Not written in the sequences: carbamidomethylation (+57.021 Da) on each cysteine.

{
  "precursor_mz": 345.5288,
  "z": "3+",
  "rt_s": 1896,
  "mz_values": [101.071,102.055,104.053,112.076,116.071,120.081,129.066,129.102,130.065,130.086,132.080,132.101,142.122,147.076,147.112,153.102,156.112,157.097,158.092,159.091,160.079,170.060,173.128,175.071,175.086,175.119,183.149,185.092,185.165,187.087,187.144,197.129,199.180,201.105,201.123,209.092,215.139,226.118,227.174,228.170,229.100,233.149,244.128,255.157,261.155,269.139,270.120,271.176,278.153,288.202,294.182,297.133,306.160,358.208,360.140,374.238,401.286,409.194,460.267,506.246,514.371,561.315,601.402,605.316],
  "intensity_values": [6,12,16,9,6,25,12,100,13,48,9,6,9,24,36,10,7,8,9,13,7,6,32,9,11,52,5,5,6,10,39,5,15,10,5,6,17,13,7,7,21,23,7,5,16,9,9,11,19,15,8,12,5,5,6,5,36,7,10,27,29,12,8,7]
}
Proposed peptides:
#1 TTVKVPMMK (99%)
Elemental formula: C45H83N11O12S2
Mass error: -1.8 ppm
Intensity explained: 28%
From protein: Alpha-1-antitrypsin (SERPINA1, P01009)
Protein's organism: Homo sapiens
What each peak is: 104.053 M immonium, 129.102 y1-H2O+, 130.086 y1-NH3+, 147.112 y1+, 185.092 b2-H2O+, 278.153 y2+, 409.194 y3+, 506.246 y4+, 605.316 y5+

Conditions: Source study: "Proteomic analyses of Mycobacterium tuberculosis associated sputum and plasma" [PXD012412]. The study's record names Mycobacterium tuberculosis and Homo sapiens. Recorded for this sample: extract: FASP tryptic digest. The protease used was trypsin. The instrument was Q Exactive, and the fragmentation method was HCD.